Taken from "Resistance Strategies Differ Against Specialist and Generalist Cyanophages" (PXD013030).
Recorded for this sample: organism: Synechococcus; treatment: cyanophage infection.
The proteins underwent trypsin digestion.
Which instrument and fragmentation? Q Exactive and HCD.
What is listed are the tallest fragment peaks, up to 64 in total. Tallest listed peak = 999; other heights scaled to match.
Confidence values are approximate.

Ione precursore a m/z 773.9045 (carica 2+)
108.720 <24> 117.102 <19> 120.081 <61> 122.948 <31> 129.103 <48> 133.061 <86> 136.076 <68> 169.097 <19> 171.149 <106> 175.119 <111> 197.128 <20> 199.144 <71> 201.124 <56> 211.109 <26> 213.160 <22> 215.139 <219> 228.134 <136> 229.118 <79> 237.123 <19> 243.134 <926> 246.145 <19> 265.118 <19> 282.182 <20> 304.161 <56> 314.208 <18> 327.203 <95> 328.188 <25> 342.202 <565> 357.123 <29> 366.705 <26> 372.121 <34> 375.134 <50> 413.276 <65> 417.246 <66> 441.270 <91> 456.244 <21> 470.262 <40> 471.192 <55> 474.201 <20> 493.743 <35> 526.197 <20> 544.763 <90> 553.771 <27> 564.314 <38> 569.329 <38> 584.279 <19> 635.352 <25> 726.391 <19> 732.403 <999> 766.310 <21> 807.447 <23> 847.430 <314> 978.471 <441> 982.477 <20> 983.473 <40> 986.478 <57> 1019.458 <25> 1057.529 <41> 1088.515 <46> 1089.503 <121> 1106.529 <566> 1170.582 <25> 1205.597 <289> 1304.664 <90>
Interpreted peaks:
m/z 732.40: y6
m/z 243.13: b2
m/z 1106.53: y9
m/z 342.20: b3
m/z 978.47: y8
m/z 847.43: y7
m/z 1205.60: y10
m/z 215.14: a2
m/z 228.13: int VQ
m/z 1089.50: y9-NH3
m/z 175.12: y1
m/z 171.15: int VV-CO
m/z 327.20: int VVQ
m/z 441.27: b4
m/z 544.76: y9-H2O++
m/z 1304.66: y11
m/z 229.12: int Q(+0.98)V
m/z 199.14: int VV
m/z 417.25: y3
m/z 413.28: a4
m/z 120.08: immonium F
m/z 201.12: int Q(+0.98)V-CO
m/z 304.16: y2
m/z 375.13: int QMD
m/z 1088.52: y9-H2O
m/z 569.33: b5
m/z 564.31: y4
m/z 553.77: y9++
m/z 366.71: y6++
m/z 328.19: int Q(+0.98)VV
m/z 635.35: y5
m/z 456.24: int Q(+0.98)VVQ
m/z 474.20: int VQMD
m/z 169.10: int PA
m/z 314.21: a3
Ranked matches:
* LQ(+0.98)VVQMDPAFLER [99%]
Elemental formula: C69H111N17O21S | Monoisotopic mass: 1545.7861 Da | Intensity explained: 87% | Measured neutral mass: 1545.794 Da | Order not fixed by the main ion series: L1-Q2